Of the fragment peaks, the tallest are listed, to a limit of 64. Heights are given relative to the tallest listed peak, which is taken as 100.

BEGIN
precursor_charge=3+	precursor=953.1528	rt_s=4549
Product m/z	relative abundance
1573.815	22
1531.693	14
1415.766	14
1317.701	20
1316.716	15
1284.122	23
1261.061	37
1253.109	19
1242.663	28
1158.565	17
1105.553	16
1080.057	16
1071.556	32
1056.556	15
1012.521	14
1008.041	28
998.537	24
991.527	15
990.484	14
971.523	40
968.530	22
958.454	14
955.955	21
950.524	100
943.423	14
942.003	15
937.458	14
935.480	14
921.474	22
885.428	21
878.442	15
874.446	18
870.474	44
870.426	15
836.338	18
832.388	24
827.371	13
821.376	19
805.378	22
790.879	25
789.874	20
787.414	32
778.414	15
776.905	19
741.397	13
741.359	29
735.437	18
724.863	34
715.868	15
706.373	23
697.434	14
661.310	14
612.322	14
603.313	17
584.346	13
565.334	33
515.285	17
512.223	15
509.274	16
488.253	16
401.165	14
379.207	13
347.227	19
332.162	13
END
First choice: SIPGNTVAVQADMPFSGLTTFGTAFLSK (about even)
Measured neutral mass: 2856.437 Da
Peak assignments: 870.474 is y8; 971.523 is y9; 565.334 is y5; 787.414 is y15++; 1242.663 is y12; 706.373 is y7-NH3; 1573.815 is y15; 347.227 is y3; 603.313 is internal-PFSGLT; 778.414 is y15-H2O++; 937.458 is y18-NH3++; 332.162 is internal-PFS

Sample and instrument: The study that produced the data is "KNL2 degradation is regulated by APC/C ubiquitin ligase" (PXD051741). Species sampled: Arabidopsis thaliana. Experimental condition: extract: IgG bead affinity purification, in-gel tryptic digest. Digestion of the proteins employed trypsin. The instrument was maXis.